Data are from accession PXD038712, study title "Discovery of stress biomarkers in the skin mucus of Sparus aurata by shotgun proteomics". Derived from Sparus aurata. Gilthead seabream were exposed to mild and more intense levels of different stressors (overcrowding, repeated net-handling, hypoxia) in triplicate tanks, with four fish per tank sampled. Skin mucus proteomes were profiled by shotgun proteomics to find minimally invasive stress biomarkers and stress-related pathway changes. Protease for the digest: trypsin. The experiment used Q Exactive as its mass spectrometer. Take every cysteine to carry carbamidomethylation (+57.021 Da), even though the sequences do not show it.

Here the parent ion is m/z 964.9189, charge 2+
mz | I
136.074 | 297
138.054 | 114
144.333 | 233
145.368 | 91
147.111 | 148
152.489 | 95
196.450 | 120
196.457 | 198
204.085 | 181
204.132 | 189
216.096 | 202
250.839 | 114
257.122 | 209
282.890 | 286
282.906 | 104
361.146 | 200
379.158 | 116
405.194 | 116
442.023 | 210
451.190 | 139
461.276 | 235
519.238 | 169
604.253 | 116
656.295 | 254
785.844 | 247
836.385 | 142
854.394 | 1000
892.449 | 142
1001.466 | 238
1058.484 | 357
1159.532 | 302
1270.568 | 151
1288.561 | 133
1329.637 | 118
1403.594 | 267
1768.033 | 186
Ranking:
- YSQFDETGFPTHDAEGK	0.99
Calculated monoisotopic mass: 1927.8224 Da | Mass error: +0.4 ppm | Explained intensity: 58% | Bonds covered: 11 of 16 | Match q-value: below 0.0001 | Protein: Cysteine--tRNA ligase, cytoplasmic (CARS1, A0A671X7Q2) | Observed mass: 1927.823 Da | Order not fixed by the main ion series: Y1-Q3, P10-T11, D13-E15
What each peak is:
- Imm-Y, 136.074
- y1+, 147.111
- y2+, 204.132
- internal-SQ, 216.096
- b3-H2O+, 361.146
- b3+, 379.158
- internal-PTHD, 451.190
- y5+, 519.238
- y6+, 656.295
- y8-H2O+, 836.385
- y8+, 854.394
- y9+, 1001.466
- y10+, 1058.484
- y11+, 1159.532
- y12-H2O+, 1270.568
- y12+, 1288.561
- y13+, 1403.594